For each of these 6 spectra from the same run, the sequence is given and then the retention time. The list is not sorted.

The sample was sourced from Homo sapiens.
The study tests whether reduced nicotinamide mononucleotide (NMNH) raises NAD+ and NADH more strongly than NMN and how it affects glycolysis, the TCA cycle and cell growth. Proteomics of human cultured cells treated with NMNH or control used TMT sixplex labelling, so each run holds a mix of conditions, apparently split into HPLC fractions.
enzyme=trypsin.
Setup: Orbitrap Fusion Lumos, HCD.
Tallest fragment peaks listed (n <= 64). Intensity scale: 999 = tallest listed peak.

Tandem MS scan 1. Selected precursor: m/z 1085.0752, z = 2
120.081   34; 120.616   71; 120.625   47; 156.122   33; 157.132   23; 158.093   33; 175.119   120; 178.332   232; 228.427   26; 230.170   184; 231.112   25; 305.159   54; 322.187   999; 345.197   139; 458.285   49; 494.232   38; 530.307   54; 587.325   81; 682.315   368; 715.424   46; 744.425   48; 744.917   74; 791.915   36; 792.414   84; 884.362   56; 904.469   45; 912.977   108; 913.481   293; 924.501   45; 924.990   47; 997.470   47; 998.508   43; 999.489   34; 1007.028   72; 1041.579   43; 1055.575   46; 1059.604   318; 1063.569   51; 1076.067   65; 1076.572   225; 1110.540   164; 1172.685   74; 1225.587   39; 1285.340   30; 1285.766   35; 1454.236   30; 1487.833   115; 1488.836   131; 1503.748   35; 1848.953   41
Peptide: [TMT6plex]-DLEK[TMT6plex]DIISDTSGDFR (0.99)
Peak identities:
322.187,y2
682.315,y6
1059.604,b5
1076.572,precursor-NH3++
230.170,intact tag
1110.540,y10
345.197,b1
1488.836,b9 13C
175.119,y1
1487.833,b9
912.977,y14++
587.325,b3
1172.685,b6
1076.067,precursor-H2O++
884.362,y8
305.159,y2-NH3
458.285,b2
744.425,b9++
997.470,y9
924.501,b13++
904.469,y14-NH3++
1041.579,b5-H2O
1225.587,y11
494.232,y4
791.915,y12++
1285.766,b7
120.081,F immonium
158.093,y1-NH3
Retention time: 65.2 min

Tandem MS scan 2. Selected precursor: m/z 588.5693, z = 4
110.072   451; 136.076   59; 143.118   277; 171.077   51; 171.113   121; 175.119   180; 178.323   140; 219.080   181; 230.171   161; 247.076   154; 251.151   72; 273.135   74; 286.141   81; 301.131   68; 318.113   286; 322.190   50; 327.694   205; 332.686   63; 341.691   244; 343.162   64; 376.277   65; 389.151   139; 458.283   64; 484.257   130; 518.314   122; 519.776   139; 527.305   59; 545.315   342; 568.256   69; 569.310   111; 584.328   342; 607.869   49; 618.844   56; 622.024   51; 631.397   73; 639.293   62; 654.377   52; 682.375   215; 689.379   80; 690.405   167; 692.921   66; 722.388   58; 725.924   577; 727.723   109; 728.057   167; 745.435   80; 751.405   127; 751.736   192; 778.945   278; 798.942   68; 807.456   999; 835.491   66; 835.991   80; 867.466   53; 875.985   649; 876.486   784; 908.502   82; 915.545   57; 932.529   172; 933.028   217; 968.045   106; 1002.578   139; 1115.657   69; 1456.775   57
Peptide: VADMALHYANK[TMT6plex]YNIMLVR (0.99)
Peak identities:
807.456,y11++
876.486,y12++ 13C
875.985,y12++
725.924,y10++
110.072,H immonium
584.328,y12+++
318.113,int. ADM
143.118,a2
933.028,y13++ 13C
751.736,y17+++ 13C
219.080,int. DM-CO
175.119,y1
932.529,y13++
728.057,y16+++ 13C
690.405,y9++
230.171,intact tag
247.076,int. DM
389.151,int. ADMA
751.405,y17+++
518.314,y4
171.113,b2
727.723,y16+++
968.045,y14++
908.502,y7
286.141,b3
689.379,y15+++
745.435,y6
273.135,int. HY-CO
631.397,y5
251.151,y4-NH3++
798.942,y11-NH3++
301.131,int. HY
136.076,Y immonium
722.388,b11++
867.466,y12-NH3++
622.024,y13+++
322.190,int. ALH
Retention time: 63.1 min

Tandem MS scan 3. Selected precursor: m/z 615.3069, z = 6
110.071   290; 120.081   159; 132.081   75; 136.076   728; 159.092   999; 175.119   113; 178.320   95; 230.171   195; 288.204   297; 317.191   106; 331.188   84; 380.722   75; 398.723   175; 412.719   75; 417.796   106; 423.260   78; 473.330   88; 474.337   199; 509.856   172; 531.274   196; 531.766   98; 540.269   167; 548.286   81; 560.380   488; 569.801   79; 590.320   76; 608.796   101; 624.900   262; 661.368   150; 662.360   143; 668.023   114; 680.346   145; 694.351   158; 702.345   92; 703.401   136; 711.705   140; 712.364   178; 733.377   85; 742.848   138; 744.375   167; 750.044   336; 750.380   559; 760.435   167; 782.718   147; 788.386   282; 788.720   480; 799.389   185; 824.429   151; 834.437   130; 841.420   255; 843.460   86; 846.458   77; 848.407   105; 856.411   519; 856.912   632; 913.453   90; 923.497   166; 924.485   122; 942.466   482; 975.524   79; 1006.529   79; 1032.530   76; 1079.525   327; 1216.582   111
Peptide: YPIEHGIITNWDDMEK[TMT6plex]IWHHTFYNELR (0.99)
Peak identities:
159.092,W immonium
136.076,Y immonium
750.380,y15+++ 13C
942.466,y7
788.720,y16+++ 13C
750.044,y15+++
1079.525,y8
288.204,y2
110.071,H immonium
788.386,y16+++
841.420,y6
230.171,intact tag
540.269,y8++
923.497,b8
120.081,F immonium
694.351,y5
711.705,y14+++
668.023,y13+++
175.119,y1
1216.582,y9
608.796,y9++
733.377,int. DMEK[TMT6plex]
569.801,b10++
1006.529,b9-H2O
Retention time: 77.6 min

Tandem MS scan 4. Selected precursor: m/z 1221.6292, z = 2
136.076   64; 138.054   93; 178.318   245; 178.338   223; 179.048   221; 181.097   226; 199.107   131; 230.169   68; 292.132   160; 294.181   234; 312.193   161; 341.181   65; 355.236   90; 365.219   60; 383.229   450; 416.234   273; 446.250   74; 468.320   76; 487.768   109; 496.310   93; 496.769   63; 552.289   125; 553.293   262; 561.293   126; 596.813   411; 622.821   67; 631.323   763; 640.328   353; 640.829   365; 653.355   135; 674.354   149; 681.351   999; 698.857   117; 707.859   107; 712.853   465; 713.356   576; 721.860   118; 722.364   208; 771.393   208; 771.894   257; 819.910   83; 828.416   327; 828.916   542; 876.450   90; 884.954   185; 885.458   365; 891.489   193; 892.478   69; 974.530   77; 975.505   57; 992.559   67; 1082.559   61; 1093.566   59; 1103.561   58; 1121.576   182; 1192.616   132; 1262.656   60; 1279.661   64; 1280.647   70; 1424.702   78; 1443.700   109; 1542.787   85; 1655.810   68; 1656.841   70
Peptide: [TMT6plex]-ADHQPLTEASYVNLPTIALC[Carbamidomethyl] (0.99)
Peak identities:
681.351,b4
631.323,b10-H2O++
713.356,b11-H2O++ 13C
828.916,b13++ 13C
712.853,b11-H2O++
383.229,int. PTIA
640.829,b10++ 13C
885.458,b14++ 13C
640.328,b10++
828.416,b13++
416.234,b2
553.293,b3
771.894,b12++ 13C
294.181,int. PLT-H2O
181.097,int. PT-H2O
179.048,y1
771.393,b12++
891.489,b6
884.954,b14++
1121.576,b8
312.193,int. PLT
292.132,y2
674.354,y6
653.355,a4
1192.616,b9
199.107,int. PT
721.860,b11++
496.310,int. PTIAL
876.450,b14-NH3++
1424.702,b11-H2O
974.530,b7-H2O
230.169,intact tag
1655.810,b13
136.076,Y immonium
1103.561,b8-H2O
975.505,b7-NH3
Retention time: 87.4 min

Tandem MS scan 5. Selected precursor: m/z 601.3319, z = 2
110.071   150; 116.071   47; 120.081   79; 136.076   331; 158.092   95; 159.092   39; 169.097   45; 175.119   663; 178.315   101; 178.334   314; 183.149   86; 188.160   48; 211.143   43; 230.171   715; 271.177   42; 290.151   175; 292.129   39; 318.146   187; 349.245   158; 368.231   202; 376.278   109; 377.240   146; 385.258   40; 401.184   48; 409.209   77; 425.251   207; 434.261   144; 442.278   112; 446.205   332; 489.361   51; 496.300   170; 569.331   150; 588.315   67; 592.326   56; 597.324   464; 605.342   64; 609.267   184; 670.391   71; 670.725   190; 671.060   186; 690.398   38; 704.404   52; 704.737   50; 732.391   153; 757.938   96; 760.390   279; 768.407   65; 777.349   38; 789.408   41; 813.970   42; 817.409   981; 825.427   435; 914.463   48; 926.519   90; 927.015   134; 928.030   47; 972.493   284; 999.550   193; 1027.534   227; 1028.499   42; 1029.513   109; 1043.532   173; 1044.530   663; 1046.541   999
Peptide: [TMT6plex]-FGYYGPLR (0.99)
Peak identities:
817.409,b5
230.171,intact tag
175.119,y1
597.324,b3
825.427,y7
136.076,Y immonium
760.390,b4
425.251,y4-NH3
368.231,y3-NH3
318.146,int. YGP
349.245,a1
732.391,a4
569.331,a3
377.240,b1
434.261,b2
442.278,y4
158.092,y1-NH3
183.149,int. PL-CO
120.081,F immonium
588.315,y5-NH3
768.407,y6
605.342,y5
592.326,precursor-H2O++
914.463,b6
211.143,int. PL
271.177,y2-NH3
385.258,y3
Retention time: 55.1 min

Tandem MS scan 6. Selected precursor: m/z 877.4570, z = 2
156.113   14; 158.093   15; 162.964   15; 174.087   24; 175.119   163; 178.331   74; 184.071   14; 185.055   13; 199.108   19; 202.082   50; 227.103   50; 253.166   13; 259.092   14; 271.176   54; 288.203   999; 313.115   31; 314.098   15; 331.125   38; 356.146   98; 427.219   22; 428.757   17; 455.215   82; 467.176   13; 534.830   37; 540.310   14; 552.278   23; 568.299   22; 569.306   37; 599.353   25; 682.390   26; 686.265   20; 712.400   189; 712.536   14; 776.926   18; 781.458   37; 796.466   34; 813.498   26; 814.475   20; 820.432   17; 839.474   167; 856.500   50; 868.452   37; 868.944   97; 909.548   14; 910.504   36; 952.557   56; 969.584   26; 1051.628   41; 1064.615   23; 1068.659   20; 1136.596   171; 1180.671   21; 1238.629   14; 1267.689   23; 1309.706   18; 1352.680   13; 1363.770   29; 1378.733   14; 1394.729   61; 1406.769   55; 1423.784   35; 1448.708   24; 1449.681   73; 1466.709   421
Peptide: NSEPEEVIPSRLDIR (0.99)
Peak identities:
288.203,y2
1466.709,b13
712.400,y12++
839.474,y7-NH3
175.119,y1
356.146,int. EPE
868.944,precursor-NH3++
455.215,int. PEEV
1449.681,b13-NH3
952.557,y8-NH3
1406.769,y12-NH3
271.176,y2-NH3
856.500,y7
227.103,int. EP
202.082,b2
1051.628,y9-NH3
331.125,b3
868.452,precursor-H2O++
569.306,int. PSRLD
534.830,y9++
1423.784,y12
313.115,b3-H2O
682.390,int. PSRLDI
969.584,y8
599.353,y10++
174.087,a2
1448.708,b13-H2O
568.299,int. PEEVI
1180.671,y10-NH3
1068.659,y9
686.265,b6
199.108,int. EP-CO
1309.706,y11-NH3
776.926,y13++
428.757,y7++
820.432,y14++
314.098,b3-NH3
158.093,y1-NH3
184.071,b2-H2O
259.092,int. EE
185.055,b2-NH3
Retention time: 45.6 min